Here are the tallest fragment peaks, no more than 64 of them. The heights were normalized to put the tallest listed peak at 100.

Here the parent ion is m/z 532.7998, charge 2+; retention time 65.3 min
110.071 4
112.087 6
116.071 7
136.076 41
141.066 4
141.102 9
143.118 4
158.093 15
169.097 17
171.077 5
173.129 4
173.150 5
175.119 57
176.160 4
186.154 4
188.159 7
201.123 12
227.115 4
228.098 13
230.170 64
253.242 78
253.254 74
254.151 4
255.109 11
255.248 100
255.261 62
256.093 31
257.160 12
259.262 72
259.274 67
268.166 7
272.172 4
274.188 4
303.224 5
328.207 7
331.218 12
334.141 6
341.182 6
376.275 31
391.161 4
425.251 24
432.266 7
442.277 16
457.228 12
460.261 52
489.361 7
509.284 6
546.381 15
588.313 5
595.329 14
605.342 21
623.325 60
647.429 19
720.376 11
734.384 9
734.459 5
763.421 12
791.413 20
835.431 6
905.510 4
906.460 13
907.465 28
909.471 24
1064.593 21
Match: [TMT6plex]-TEYPAVR
Confidence: secure, 99%
Elemental formula: C45[13C]4H78N11[15N]O14; Theoretical neutral mass: 1063.5865 Da; Precursor mass error: -1.4 ppm; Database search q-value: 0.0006; Observed mass: 1063.585 Da; Stretches of unproven order: none
Peak labels: 112.087 -> imm(R-NH3), 136.076 -> imm(Y), 158.093 -> y1-NH3, 175.119 -> y1, 230.170 -> intact tag, 257.160 -> y2-NH3, 268.166 -> internal PAV, 274.188 -> y2, 303.224 -> a1, 331.218 -> b1, 425.251 -> y4-NH3, 432.266 -> a2, 442.277 -> y4, 460.261 -> b2, 588.313 -> y5-NH3, 595.329 -> a3, 605.342 -> y5, 623.325 -> b3, 720.376 -> b4, 734.384 -> y6, 763.421 -> a5, 791.413 -> b5, 1064.593 -> parent

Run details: organism=Mytilus galloprovincialis. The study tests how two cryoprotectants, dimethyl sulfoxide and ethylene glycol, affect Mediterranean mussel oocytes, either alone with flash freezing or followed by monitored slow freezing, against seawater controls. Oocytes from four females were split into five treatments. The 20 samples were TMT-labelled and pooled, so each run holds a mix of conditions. Proteolytic enzyme: trypsin. Which instrument? LTQ Orbitrap Elite.